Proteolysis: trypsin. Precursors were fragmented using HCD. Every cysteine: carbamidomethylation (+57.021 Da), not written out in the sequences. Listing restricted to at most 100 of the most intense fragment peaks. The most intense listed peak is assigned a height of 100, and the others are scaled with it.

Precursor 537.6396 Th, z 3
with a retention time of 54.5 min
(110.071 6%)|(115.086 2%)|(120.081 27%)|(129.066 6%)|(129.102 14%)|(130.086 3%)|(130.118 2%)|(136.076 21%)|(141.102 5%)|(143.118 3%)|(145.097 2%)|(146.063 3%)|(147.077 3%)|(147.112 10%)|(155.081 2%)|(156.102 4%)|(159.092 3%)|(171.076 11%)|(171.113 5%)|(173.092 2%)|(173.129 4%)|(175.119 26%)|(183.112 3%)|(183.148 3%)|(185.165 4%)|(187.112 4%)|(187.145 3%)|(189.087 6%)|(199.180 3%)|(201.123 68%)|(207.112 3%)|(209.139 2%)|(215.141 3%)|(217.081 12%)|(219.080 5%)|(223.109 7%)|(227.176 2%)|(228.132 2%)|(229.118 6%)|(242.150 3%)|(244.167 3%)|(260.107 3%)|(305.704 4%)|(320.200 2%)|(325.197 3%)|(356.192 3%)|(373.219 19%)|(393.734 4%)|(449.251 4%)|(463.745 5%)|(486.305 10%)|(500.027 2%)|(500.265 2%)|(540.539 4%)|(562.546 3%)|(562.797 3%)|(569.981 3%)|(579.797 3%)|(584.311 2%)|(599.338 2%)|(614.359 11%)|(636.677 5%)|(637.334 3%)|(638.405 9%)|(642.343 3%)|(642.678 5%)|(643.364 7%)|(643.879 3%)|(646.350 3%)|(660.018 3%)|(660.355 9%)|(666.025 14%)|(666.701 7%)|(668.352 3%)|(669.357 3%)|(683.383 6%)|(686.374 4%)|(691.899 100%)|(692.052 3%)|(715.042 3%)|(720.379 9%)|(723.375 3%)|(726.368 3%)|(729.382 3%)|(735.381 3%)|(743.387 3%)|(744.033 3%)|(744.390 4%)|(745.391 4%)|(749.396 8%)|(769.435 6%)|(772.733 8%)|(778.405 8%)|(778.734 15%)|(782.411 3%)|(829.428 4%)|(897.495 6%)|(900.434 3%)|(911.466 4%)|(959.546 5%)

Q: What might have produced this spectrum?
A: DIPARVTLMQLPTR
Posterior probability: 0.99

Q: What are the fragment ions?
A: 175.119 y(1), 187.112 y(3)++, 201.123 a(2), 229.118 b(2), 325.197 internal PAR, 356.192 y(3)-NH3, 373.219 y(3), 486.305 y(4), 599.338 y(10)-NH3++, 614.359 y(5), 643.364 y(11)++, 683.383 y(12)-NH3++, 691.899 y(12)++, 745.391 y(6), 959.546 y(8)

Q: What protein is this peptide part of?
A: Eukaryotic translation initiation factor 3 subunit B (EIF3B, P55884, Homo sapiens), residues 488 to 501 (not unique: other genes encoding it, 1).